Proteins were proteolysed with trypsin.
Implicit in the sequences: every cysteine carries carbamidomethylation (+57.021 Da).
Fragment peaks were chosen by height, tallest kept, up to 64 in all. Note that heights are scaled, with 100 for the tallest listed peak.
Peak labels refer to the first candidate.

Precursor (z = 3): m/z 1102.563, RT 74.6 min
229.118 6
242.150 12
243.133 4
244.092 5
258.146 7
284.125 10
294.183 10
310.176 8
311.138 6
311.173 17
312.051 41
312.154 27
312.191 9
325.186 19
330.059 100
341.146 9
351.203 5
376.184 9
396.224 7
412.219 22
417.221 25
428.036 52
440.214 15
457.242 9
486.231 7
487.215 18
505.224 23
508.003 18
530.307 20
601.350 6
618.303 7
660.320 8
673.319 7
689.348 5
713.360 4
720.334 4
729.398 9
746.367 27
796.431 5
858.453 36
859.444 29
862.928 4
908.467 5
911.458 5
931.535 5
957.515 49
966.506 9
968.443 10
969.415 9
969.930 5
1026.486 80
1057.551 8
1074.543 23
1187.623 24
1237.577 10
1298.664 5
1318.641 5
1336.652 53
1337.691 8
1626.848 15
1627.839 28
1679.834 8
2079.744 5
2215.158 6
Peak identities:
- 242.150: int LGA
- 244.092: int ADG
- 284.125: int PAD
- 311.173: int PNV
- 325.186: int PLN
- 341.146: int PADG
- 376.184: y3
- 440.214: int PADGV
- 486.231: b4
- 487.215: y4-H2O
- 505.224: y4
- 618.303: y5
- 660.320: b12-NH3(2+)
- 689.348: y6
- 746.367: y7
- 859.444: y8
- 911.458: b8
- 1026.486: b9
- 1074.543: y10
- 1187.623: y11
- 1237.577: b11
- 1318.641: b12-H2O
- 1336.652: b12
- 1626.848: y16
- 1627.839: y16 isotope
- 1679.834: b15
Ranked matches: {"DDVRPLNTDPNVLVMPADGVISQLGAIENDK": "90%"}
PTMs: none; Chemical formula: C141H233N39O50S; Intensity explained: 45%; Measured neutral mass: 3304.667 Da